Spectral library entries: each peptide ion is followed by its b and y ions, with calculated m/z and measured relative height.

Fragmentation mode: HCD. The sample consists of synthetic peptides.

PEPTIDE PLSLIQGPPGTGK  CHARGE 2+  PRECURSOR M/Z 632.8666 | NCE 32
147.113: 0.097 (y1)
204.134: 0.142 (y2)
211.144: 0.681 (b2)
298.176: 0.679 (b3)
305.182: 0.075 (y3)
362.203: 0.042 (y4)
371.198: 0.008 (y8 2+)
411.260: 0.457 (b4)
427.740: 0.007 (y9 2+)
459.256: 0.215 (y5)
524.344: 0.176 (b5)
556.309: 0.602 (y6)
613.330: 1.000 (y7)
652.403: 0.074 (b6)
709.424: 0.057 (b7)
741.389: 0.335 (y8)
806.477: 0.008 (b8)
854.473: 0.491 (y9)
960.551: 0.003 (b10)
967.557: 0.162 (y10)
1054.589: 0.539 (y11)
1167.673: 0.230 (y12)

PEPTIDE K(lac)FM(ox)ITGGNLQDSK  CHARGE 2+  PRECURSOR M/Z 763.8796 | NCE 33
147.113: 0.295 (y1)
234.145: 0.085 (y2)
348.192: 1.000 (b2)
477.230: 0.083 (y4)
495.227: 0.135 (b3)
818.400: 0.084 (y8)
919.448: 0.171 (y9)
937.445: 0.161 (b8)
1032.532: 0.142 (y10)

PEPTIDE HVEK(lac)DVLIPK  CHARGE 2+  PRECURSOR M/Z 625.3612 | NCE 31
147.113: 0.197 (y1)
237.135: 0.164 (b2)
244.166: 1.000 (y2)
341.164: 0.036 (b5 2+)
357.250: 0.082 (y3)
366.177: 0.022 (b3)
390.698: 0.027 (b6 2+)
470.334: 0.007 (y4)
503.782: 0.004 (b8 2+)
552.308: 0.007 (b9 2+)
556.832: 0.001 (y9 2+)
566.293: 0.047 (b4)
569.402: 0.013 (y5)
681.320: 0.087 (b5)
684.429: 0.004 (y6)
780.389: 0.230 (b6)
884.545: 0.027 (y7)
893.473: 0.424 (b7)
1006.557: 0.190 (b8)
1013.588: 0.030 (y8)
1103.609: 0.002 (b9)
1112.656: 0.018 (y9)

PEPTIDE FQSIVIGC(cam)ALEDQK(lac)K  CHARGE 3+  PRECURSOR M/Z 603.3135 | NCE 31
147.113: 0.432 (y1)
276.134: 0.371 (b2)
295.661: 0.038 (y4 2+)
347.229: 0.239 (y2)
363.166: 0.122 (b3)
475.287: 0.088 (y3)
476.250: 0.129 (b4)
575.319: 0.147 (b5)
590.314: 0.461 (y4)
688.403: 0.039 (b6)
719.357: 1.000 (y5)
745.424: 0.079 (b7)
832.441: 0.450 (y6)
903.478: 0.202 (y7)
1120.530: 0.127 (y9)

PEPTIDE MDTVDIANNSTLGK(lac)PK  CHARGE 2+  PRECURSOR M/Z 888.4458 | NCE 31
147.113: 0.265 (y1)
244.166: 0.901 (y2)
247.075: 0.285 (b2)
348.122: 0.391 (b3)
444.282: 0.305 (y3)
447.191: 0.034 (b4)
501.303: 0.222 (y4)
562.218: 0.308 (b5)
614.387: 0.181 (y5)
715.435: 0.093 (y6)
746.339: 0.038 (b7)
765.412: 0.032 (y14 2+)
766.867: 0.033 (b14 2+)
802.467: 0.150 (y7)
815.393: 0.018 (b15 2+)
822.926: 0.025 (y15 2+)
860.382: 0.046 (b8)
916.510: 0.131 (y8)
974.425: 0.022 (b9)
1030.553: 0.487 (y9)
1101.590: 1.000 (y10)
1214.674: 0.162 (y11)
1275.589: 0.035 (b12)
1329.701: 0.368 (y12)
1332.610: 0.014 (b13)
1428.769: 0.022 (y13)
1529.817: 0.011 (y14)

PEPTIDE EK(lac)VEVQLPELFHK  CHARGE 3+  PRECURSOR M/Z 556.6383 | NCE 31
147.113: 0.132 (y1)
272.666: 0.013 (y4 2+)
284.172: 0.397 (y2)
329.176: 0.141 (b5 2+)
330.166: 0.179 (b2)
337.187: 0.062 (y5 2+)
385.713: 0.371 (y6 2+)
393.206: 0.050 (b6 2+)
429.234: 0.297 (b3)
431.240: 0.202 (y3)
442.255: 0.060 (y7 2+)
498.274: 0.035 (b8 2+)
506.285: 0.009 (y8 2+)
544.324: 0.109 (y4)
555.819: 0.018 (y9 2+)
558.277: 0.323 (b4)
619.337: 0.019 (b10 2+)
620.340: 0.025 (y10 2+)
657.345: 0.276 (b5)
669.874: 0.012 (y11 2+)
673.367: 0.097 (y5)
770.420: 1.000 (y6)
785.404: 0.136 (b6)
883.504: 0.101 (y7)
898.488: 0.039 (b7)
995.541: 0.007 (b8)
1011.562: 0.029 (y8)
1110.631: 0.008 (y9)

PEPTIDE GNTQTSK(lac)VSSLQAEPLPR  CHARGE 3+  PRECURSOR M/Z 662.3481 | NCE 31
172.072: 0.117 (b2)
175.119: 0.200 (y1)
193.132: 0.006 (y3 2+)
241.658: 0.094 (y4 2+)
272.172: 0.259 (y2)
273.119: 0.112 (b3)
306.179: 0.005 (y5 2+)
385.256: 0.030 (y3)
395.190: 0.058 (b7 2+)
401.178: 0.095 (b4)
405.727: 0.013 (y7 2+)
444.725: 0.038 (b8 2+)
462.269: 0.043 (y8 2+)
482.309: 1.000 (y4)
502.226: 0.048 (b5)
549.301: 0.012 (y10 2+)
589.258: 0.032 (b6)
598.835: 0.012 (y11 2+)
611.351: 0.232 (y5)
682.388: 0.558 (y6)
789.374: 0.145 (b7)
810.447: 0.437 (y7)
857.436: 0.019 (b16 2+)
888.442: 0.108 (b8)
923.531: 0.049 (y8)
975.474: 0.017 (b9)
1010.563: 0.034 (y9)
1097.595: 0.143 (y10)
1196.663: 0.022 (y11)

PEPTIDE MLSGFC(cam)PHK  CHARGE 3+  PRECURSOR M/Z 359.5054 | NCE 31
147.113: 1.000 (y1)
191.116: 0.039 (y3 2+)
245.132: 0.161 (b2)
271.131: 0.112 (y4 2+)
284.172: 0.635 (y2)
332.164: 0.032 (b3)
344.665: 0.385 (y5 2+)
373.176: 0.471 (y6 2+)
381.224: 0.684 (y3)
389.185: 0.028 (b4)
416.692: 0.752 (y7 2+)
473.234: 0.169 (y8 2+)
536.254: 0.026 (b5)
541.255: 0.302 (y4)
688.324: 0.224 (y5)
745.345: 0.464 (y6)
793.337: 0.003 (b7)
832.377: 0.375 (y7)

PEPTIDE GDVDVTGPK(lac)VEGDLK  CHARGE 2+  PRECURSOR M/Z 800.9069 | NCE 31
147.113: 0.867 (y1)
173.056: 0.131 (b2)
260.197: 0.274 (y2)
272.124: 0.258 (b3)
387.151: 0.963 (b4)
432.245: 0.125 (y4)
479.266: 0.222 (y8 2+)
486.219: 0.560 (b5)
507.777: 0.127 (y9 2+)
558.301: 0.131 (y10 2+)
561.288: 0.339 (y5)
585.288: 0.039 (b11 2+)
587.267: 0.255 (b6)
644.289: 0.018 (b7)
660.356: 0.315 (y6)
665.348: 0.013 (y12 2+)
741.341: 0.050 (b8)
772.396: 0.077 (y14 2+)
860.472: 0.070 (y7)
941.457: 0.007 (b9)
957.525: 0.381 (y8)
1014.547: 1.000 (y9)
1115.594: 0.979 (y10)
1214.663: 0.206 (y11)
1329.690: 0.029 (y12)
1341.617: 0.014 (b13)
1454.701: 0.011 (b14)

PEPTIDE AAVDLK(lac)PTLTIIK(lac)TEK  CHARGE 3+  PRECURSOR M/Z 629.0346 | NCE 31
143.081: 0.703 (b2)
147.113: 0.407 (y1)
242.150: 0.166 (b3)
276.155: 0.100 (y2)
345.705: 0.053 (y5 2+)
357.177: 0.374 (b4)
377.203: 0.403 (y3)
384.219: 0.048 (b7 2+)
470.261: 0.135 (b5)
491.284: 0.086 (b9 2+)
577.319: 0.536 (y4)
598.350: 0.032 (b11 2+)
608.363: 0.030 (y10 2+)
670.377: 0.335 (b6)
690.403: 1.000 (y5)
708.421: 0.223 (y11 2+)
767.430: 0.010 (b7)
803.487: 0.391 (y6)
805.474: 0.021 (b14 2+)
822.477: 0.018 (y13 2+)
868.477: 0.024 (b8)
904.535: 0.601 (y7)
907.530: 0.035 (y15 2+)
981.562: 0.043 (b9)
1017.619: 0.282 (y8)
1082.609: 0.133 (b10)
1118.667: 0.030 (y9)
1195.693: 0.037 (b11)
1215.719: 0.301 (y10)

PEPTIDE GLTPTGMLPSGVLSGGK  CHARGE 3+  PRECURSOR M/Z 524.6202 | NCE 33
131.081: 0.016 (y3 2+)
147.113: 0.379 (y1)
171.113: 0.268 (b2)
204.134: 0.036 (y2)
261.156: 0.155 (y3)
272.160: 0.065 (b3)
348.188: 0.018 (y4)
352.701: 0.026 (y8 2+)
369.213: 0.046 (b4)
461.272: 0.119 (y5)
617.362: 0.157 (y7)
704.394: 1.000 (y8)
771.407: 0.277 (b8)

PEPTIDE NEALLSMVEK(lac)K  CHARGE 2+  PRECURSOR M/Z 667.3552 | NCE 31
147.113: 0.351 (y1)
244.093: 1.000 (b2)
315.130: 0.984 (b3)
347.229: 0.351 (y2)
428.214: 0.309 (b4)
476.271: 0.201 (y3)
541.298: 0.053 (b5)
575.340: 0.120 (y4)
628.330: 0.018 (b6)
706.380: 0.130 (y5)
793.412: 0.694 (y6)
906.496: 0.769 (y7)
1019.581: 0.249 (y8)
1090.618: 0.266 (y9)

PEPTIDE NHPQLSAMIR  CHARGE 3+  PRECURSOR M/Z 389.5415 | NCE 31
175.119: 0.633 (y1)
210.125: 0.075 (y3 2+)
239.114: 0.096 (b4 2+)
245.644: 0.026 (y4 2+)
252.109: 0.480 (b2)
288.203: 0.295 (y2)
349.162: 0.058 (b3)
419.243: 0.658 (y3)
477.220: 0.629 (b4)
490.281: 0.730 (y4)
577.313: 1.000 (y5)
590.305: 0.227 (b5)
677.337: 0.056 (b6)
690.397: 0.038 (y6)
748.374: 0.094 (b7)

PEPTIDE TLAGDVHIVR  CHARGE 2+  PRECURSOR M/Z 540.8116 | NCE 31
175.119: 0.109 (y1)
215.139: 0.578 (b2)
274.187: 0.071 (y2)
286.176: 0.055 (b3)
312.203: 0.045 (y5 2+)
369.716: 0.029 (y6 2+)
387.271: 0.100 (y3)
398.227: 0.098 (y7 2+)
433.746: 0.368 (y8 2+)
458.225: 0.018 (b5)
490.288: 0.109 (y9 2+)
524.330: 0.188 (y4)
623.399: 0.258 (y5)
694.352: 0.020 (b7)
738.426: 0.086 (y6)
795.447: 0.365 (y7)
866.484: 1.000 (y8)
906.504: 0.013 (b9)
979.568: 0.014 (y9)